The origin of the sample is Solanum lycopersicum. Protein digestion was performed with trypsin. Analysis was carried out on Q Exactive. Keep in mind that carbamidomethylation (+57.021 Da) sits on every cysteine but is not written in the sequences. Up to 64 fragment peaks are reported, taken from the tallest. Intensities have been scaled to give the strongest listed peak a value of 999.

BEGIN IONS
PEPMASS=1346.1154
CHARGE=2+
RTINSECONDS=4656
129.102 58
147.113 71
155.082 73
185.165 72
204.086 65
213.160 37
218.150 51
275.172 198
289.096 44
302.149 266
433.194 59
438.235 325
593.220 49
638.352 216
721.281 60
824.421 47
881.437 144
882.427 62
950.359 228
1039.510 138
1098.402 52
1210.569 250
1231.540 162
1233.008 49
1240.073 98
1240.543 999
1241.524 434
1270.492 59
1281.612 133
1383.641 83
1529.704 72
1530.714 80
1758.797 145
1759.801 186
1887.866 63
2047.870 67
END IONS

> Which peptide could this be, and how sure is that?
VIPGFMCQGGDFTAGNGTGGESIYGAK
Confidence: high, 99%

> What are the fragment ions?
438.235 y4, 302.149 PGF internal, 1210.569 y13, 638.352 y6, 275.172 y3, 1759.801 y19 M+1, 1231.540 y25-NH3++, 1758.797 y19, 881.437 y9, 1039.510 y11, 1281.612 y14, 185.165 a2, 147.113 y1, 721.281 PGFMCQ internal, 433.194 PGFM internal, 129.102 y1-H2O, 218.150 y2, 593.220 PGFMC internal, 824.421 y8, 213.160 b2

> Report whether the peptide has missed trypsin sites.
None present.

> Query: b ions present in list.
b2.

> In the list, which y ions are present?
y1, y2, y3, y4, y6, y8, y9, y11, y13, y14 and y19.